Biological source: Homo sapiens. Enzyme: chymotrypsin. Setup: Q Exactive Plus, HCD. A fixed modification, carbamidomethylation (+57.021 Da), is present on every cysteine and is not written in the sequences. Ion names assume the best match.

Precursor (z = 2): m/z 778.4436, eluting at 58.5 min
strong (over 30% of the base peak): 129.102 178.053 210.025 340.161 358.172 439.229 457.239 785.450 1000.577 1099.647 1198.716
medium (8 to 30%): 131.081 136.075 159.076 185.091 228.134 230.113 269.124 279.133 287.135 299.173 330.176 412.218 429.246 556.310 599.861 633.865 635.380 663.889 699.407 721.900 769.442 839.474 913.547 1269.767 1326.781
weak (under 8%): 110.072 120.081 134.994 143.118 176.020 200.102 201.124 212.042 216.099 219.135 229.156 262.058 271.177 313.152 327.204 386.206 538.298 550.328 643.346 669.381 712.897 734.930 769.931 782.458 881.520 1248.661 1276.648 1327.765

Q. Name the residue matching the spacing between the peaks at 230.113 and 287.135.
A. The gap amounts to 57.022; the matching residue is glycine (G) at residue mass 57.021.

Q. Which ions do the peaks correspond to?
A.
219.135 y2
785.450 y7
913.547 y8
1000.577 y9
1099.647 y10
550.328 y10^2
1198.716 y11
599.861 y11^2
1269.767 y12
635.380 y12^2
1326.781 y13
663.889 y13^2
699.407 y14^2
734.930 y15^2
159.076 b2
230.113 b3
287.135 b4
358.172 b5
457.239 b6
556.310 b7
643.346 b8
633.865 b13^2
669.381 b14^2
712.897 b15^2
201.124 y2-18
269.124 b4-18
340.161 b5-18
439.229 b6-18
538.298 b7-18
131.081 a2
330.176 a5
429.246 a6
769.442 p-18^2
769.931 p-17^2
200.102 int(AAG)
228.134 int(GAV)
299.173 int(AGAV)
327.204 int(GAVV)

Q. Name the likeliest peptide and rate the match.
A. SAAGAVVSKPREIASL
Match confidence: 0.99

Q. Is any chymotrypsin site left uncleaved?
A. Zero.

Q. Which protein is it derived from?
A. Transmembrane and coiled-coil domains protein 1 (TMCC1, O94876), residues 360 to 375.